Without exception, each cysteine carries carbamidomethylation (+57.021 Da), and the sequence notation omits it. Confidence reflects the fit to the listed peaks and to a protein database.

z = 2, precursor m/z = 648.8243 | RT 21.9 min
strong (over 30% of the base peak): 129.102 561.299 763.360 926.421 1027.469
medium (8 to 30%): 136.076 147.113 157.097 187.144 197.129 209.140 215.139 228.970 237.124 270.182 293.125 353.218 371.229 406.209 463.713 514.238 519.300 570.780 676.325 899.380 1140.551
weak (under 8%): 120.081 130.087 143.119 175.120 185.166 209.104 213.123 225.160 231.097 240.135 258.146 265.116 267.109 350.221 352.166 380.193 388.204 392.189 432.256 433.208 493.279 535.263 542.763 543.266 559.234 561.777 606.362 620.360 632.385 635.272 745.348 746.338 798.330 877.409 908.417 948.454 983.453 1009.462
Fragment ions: 147.11 [y1 +K]; 432.26 [y3 +RE]; 561.30 [y4 +E]; 676.33 [y5 +D]; 763.36 [y6 +S]; 926.42 [y7 +Y]; 463.71 [y7++]; 1027.47 [y8 +T]; 514.24 [y8++]; 1140.55 [y9 +I]; 570.78 [y9++]; 157.10 [b2 +GV]; 270.18 [b3 +I]; 371.23 [b4 +T]; 130.09 [y1-NH3]; 258.15 [y2-H2O]; 745.35 [y6-H2O]; 746.34 [y6-NH3]; 908.42 [y7-H2O]; 1009.46 [y8-H2O]; 561.78 [y9-H2O++]; 353.22 [b4-H2O]; 129.10 [a2]; 187.14 [int(IT-CO)]; 197.13 [int(IT-H2O)]; 215.14 [int(IT)]; 237.12 [int(TY-CO)]; 265.12 [int(TY)]; 136.08 [imm. Y]
Possible peptides:
1. GVITYSDEREK (high)
Chemical formula: C55H89N15O21
Calculated mass: 1295.6357 Da
Explained intensity: 72%
Backbone bonds with an ion: 8 of 10

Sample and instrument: Peptides were generated by digestion with trypsin. Setup: Orbitrap Exploris 480, HCD.